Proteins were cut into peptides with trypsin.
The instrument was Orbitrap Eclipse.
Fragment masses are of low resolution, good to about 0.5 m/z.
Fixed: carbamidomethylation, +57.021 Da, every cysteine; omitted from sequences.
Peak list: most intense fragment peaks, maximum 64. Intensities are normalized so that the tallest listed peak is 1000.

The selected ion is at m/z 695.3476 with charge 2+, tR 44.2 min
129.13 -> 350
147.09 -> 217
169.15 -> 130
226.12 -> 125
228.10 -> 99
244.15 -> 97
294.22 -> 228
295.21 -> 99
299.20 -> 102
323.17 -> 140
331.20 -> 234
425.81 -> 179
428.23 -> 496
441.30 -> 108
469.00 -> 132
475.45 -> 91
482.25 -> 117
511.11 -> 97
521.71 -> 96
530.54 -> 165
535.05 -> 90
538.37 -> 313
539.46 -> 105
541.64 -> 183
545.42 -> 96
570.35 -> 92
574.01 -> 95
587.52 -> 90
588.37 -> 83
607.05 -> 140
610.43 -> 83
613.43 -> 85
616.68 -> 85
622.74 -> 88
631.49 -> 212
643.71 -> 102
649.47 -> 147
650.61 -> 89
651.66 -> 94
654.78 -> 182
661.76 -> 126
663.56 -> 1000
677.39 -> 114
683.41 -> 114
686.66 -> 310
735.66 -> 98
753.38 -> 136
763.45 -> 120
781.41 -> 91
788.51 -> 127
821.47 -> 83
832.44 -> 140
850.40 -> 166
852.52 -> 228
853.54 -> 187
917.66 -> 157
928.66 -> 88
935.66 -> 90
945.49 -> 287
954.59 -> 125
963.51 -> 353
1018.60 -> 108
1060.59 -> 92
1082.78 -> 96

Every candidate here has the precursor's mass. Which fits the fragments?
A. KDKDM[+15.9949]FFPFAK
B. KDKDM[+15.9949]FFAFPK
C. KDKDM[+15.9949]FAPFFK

Option C, KDKDM[+15.9949]FAPFFK.

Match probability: 0.99
Peaks accounted for:
129.13 y1-H2O
147.09 y1
226.12 b2-H2O
244.15 b2
294.22 y2
441.30 y3
538.37 y4
539.46 y4 13C
574.01 y9(2+)
631.49 y10(2+)
686.66 prec-H2O(2+)
763.45 b6-H2O
781.41 b6
852.52 b7
1018.60 y8